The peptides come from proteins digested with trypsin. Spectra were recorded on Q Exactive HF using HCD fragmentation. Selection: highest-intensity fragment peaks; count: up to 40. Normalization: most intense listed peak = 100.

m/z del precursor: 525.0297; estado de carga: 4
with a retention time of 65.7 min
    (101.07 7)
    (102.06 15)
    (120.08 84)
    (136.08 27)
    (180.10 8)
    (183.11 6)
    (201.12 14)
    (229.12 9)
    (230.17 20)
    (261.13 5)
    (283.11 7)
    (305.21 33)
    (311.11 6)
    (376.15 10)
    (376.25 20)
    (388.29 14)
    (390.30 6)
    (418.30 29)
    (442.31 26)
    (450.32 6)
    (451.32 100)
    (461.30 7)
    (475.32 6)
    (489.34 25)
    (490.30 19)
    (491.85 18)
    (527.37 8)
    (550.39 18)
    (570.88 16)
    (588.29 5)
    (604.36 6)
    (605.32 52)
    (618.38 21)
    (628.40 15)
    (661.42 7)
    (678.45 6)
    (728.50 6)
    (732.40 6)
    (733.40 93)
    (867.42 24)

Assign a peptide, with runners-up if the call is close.
(tmtpro)-ANDFDLM(ox)YEQVK(tmtpro)
ID confidence: 90%

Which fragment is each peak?
- 451.32: y1
- 120.08: F immonium
- 605.32: b3
- 305.21: tag ion
- 136.08: Y immonium
- 867.42: b5
- 376.25: b1
- 490.30: b2
- 550.39: y2
- 102.06: E immonium
- 201.12: int(DL-CO)
- 376.15: int(DLM(ox))
- 229.12: int(DL)
- 661.42: y3-NH3
- 283.11: int(M(ox)Y-CO)
- 101.07: Q immonium
- 311.11: int(M(ox)Y)
- 678.45: y3
- 261.13: int(LM(ox))
- 588.29: b3-NH3

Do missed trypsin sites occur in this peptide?
Count: 0.

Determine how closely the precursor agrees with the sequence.
Error in ppm: +7.2 (calculated m/z 525.0259).

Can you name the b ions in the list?
b1, b2, b3 and b5.

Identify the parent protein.
Phosphoribulokinase, chloroplastic (At1g32060, P25697), residues 124 to 135.